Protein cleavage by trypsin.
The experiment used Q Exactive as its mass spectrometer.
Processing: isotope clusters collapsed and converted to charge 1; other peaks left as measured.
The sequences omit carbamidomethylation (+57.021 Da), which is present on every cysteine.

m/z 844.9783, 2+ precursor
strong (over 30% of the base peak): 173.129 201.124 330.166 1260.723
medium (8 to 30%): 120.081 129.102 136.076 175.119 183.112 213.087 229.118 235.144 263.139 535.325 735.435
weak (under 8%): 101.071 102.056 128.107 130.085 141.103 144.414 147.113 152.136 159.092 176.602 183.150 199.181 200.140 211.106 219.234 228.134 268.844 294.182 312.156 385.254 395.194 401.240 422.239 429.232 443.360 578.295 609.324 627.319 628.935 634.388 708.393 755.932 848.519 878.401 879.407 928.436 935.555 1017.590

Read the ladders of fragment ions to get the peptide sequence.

The neutral mass of the precursor (m/z 844.9783, 2+) is 1687.942 Da.

y fragments, read from the C-terminus, starting with one water and one proton (19.018):
y1 147.113: +128.095 = K
y2 294.182: +147.069 = F
y3 422.239: +128.057 = Q
y4 535.325: +113.086 = L/I
y5 634.388: +99.063 = V
y6 735.435: +101.047 = T
y7 848.519: +113.084 = L/I
y8 935.555: +87.036 = S
y 1260.723: +325.168 = a gap, left open
Last y -> MH+ (whole peptide): 428.23 = a gap, left open

Reading the b ions from the N-terminus, with a proton (1.007) as the start:
b2 201.124: +200.117 = a gap that could be L/I + S, or T + V
b3 330.166: +129.042 = E
b4 429.232: +99.066 = V

Result: <200.117>EV<325.168>SLTVLQFK, incomplete where a mass is shown. I and L are not distinguished.

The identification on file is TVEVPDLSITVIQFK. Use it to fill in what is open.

200.117: TV, 200.116 by calculation
325.168: PDL, 325.164 by calculation
Total: 1687.940 Da calculated, 1687.942 Da from the precursor.

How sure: 99%
Matched peaks: 101.07 (Imm-Q); 102.06 (Imm-E); 120.08 (Imm-F); 129.10 (y1-18); 130.09 (y1-17); 147.11 (y1); 173.13 (a2); 183.11 (b2-18); 201.12 (b2); 211.11 (VE-18 internal); 213.09 (PD internal); 229.12 (VE internal); 294.18 (y2); 312.16 (b3-18); 330.17 (b3); 401.24 (a4); 422.24 (y3); 429.23 (b4); 535.33 (y4); 634.39 (y5); 735.44 (y6); 848.52 (y7); 935.56 (y8); 1260.72 (y11)